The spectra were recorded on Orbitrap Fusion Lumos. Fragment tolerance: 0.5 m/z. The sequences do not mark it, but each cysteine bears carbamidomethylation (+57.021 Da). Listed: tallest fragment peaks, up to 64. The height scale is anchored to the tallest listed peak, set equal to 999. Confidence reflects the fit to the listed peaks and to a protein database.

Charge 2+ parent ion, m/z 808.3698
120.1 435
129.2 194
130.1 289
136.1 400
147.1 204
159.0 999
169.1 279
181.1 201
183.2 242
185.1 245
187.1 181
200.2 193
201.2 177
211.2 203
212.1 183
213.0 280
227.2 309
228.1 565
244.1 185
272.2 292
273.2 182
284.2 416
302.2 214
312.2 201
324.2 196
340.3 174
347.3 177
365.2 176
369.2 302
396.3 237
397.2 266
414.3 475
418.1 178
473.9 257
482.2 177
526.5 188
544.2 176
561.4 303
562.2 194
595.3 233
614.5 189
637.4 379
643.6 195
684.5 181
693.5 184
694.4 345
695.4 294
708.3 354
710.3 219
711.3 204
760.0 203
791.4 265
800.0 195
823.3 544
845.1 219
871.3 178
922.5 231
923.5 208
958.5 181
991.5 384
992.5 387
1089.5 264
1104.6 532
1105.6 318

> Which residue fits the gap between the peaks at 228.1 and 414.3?
The observed gap, 186.2, agrees with the residue mass of tryptophan (W), 186.1.

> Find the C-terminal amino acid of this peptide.
Lysine, symbol K.

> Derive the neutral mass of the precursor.
It comes to 1614.725 Da, via (m/z − 1.00728) × 2.

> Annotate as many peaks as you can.
147.1 = y1 +K, 561.4 = y4 +NNW, 708.3 = y5 +F, 823.3 = y6 +D, 922.5 = y7 +V, 1089.5 = y8 +S(ph), 228.1 = b2 +LN, 414.3 = b3 +W, 694.4 = b5 +LS(ph), 129.2 = y1-H2O, 130.1 = y1-NH3, 991.5 = y8-H3PO4, 1104.6 = y9-H3PO4, 211.2 = b2-NH3, 396.3 = b3-H2O, 397.2 = b3-NH3, 200.2 = a2, 120.1 = immonium F, 159.0 = immonium W, 1105.6 = y9-H3PO4 isotope

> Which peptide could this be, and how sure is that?
LNWLS(ph)VDFNNWK (confidence 99%)

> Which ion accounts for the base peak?
What appears at m/z 159.0 is immonium W, namely the immonium ion of tryptophan.

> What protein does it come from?
Prostaglandin E synthase 3 (PTGES3, Q15185), residues 96 to 107.